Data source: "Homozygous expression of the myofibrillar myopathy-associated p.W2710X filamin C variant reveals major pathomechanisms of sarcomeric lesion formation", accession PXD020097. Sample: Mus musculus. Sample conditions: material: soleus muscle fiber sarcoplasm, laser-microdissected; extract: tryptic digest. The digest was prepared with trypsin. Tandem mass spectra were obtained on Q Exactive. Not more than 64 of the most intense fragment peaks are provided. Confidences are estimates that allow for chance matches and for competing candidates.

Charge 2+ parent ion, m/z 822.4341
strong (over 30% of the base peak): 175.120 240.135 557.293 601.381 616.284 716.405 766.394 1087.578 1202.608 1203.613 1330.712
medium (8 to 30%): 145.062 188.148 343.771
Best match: IAEKDEEIDQLK[Carbamidomethyl]R, probability 70% or other, probability 30%
Neutral mass: 1642.854 Da
Interpreted peaks: y1 at 175.120, y4 at 601.381, y5 at 716.405, y8 at 1087.578, y9 at 1202.608, y10 at 1330.712, b5 at 557.293